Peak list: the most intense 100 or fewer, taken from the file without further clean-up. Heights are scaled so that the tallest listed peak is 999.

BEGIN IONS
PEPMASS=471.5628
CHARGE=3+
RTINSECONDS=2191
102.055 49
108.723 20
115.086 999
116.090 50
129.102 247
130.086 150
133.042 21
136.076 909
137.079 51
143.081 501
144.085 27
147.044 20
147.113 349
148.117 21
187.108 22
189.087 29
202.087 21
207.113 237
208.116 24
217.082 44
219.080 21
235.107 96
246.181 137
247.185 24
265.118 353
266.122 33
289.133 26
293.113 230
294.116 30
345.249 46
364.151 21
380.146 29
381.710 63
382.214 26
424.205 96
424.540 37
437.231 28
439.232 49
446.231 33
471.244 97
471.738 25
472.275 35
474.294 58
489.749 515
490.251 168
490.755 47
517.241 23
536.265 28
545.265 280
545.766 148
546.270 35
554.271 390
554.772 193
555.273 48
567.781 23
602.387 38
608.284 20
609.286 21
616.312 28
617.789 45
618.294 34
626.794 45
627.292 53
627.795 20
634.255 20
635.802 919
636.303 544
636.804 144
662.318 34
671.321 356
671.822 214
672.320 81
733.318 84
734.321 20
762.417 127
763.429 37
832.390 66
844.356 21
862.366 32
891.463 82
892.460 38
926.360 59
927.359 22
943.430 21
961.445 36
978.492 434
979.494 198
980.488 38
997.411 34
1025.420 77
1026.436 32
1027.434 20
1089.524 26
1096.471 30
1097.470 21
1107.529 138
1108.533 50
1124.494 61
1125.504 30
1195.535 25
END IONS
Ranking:
* AAYESEC[Carbamidomethyl]KEVVK (99%)
Share of listed intensity explained: 89%; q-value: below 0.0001; From protein: Protein translocase subunit SecA (secA, A0A6N2WLR3); Organism: Bacteroides intestinalis; Precursor neutral mass: 1411.667 Da; Order not shown by the fragments: none
Assignments:
* 147.11 = y1 +K
* 246.18 = y2 +V
* 345.25 = y3 +V
* 474.29 = y4 +E
* 602.39 = y5 +K
* 762.42 = y6 +C[Carbamidomethyl]
* 381.71 = y6^2
* 891.46 = y7 +E
* 446.23 = y7^2
* 978.49 = y8 +S
* 489.75 = y8^2
* 1107.53 = y9 +E
* 554.27 = y9^2
* 635.80 = y10^2 +Y
* 424.21 = y10^3
* 671.32 = y11^2 +A
* 143.08 = b2 +AA
* 129.10 = y1-H2O
* 130.09 = y1-NH3
* 437.23 = y7-H2O^2
* 1089.52 = y9-H2O
* 545.27 = y9-H2O^2
* 626.79 = y10-H2O^2
* 627.29 = y10-NH3^2
* 662.32 = y11-H2O^2
* 115.09 = a2
* 189.09 = ES-CO internal
* 207.11 = AY-CO internal
* 217.08 = ES internal
* 235.11 = AY internal
* 265.12 = YE-CO internal
* 289.13 = C[Carbamidomethyl]K internal
* 293.11 = YE internal
* 364.15 = AYE internal
* 380.15 = YES internal
* 517.24 = C[Carbamidomethyl]KEV internal
* 102.06 = Imm-E
* 133.04 = Imm-C(cam)
* 136.08 = Imm-Y
* 116.09 = a2 13C
* 137.08 = Imm-Y 13C
* 144.09 = b2 13C
* 148.12 = y1 13C
* 208.12 = AY-CO internal 13C
* 247.19 = y2 13C
* 266.12 = YE-CO internal 13C
* 294.12 = YE internal 13C
* 382.21 = y6^2 13C
* 424.54 = y10^3 13C
* 490.25 = y8^2 13C
* 490.76 = y8^2 13C2
* 545.77 = y9-H2O^2 13C
* 546.27 = y9-H2O^2 13C2
* 554.77 = y9^2 13C
* 555.27 = y9^2 13C2
* 627.80 = y10-NH3^2 13C
* 636.30 = y10^2 13C
* 636.80 = y10^2 13C2
* 671.82 = y11^2 13C
* 672.32 = y11^2 13C2
* 892.46 = y7 13C
* 979.49 = y8 13C
* 1108.53 = y9 13C

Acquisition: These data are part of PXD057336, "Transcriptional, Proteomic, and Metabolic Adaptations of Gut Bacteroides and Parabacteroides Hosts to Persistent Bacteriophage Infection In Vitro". The protease here was trypsin. How were the spectra acquired? On Orbitrap Exploris 480, using HCD.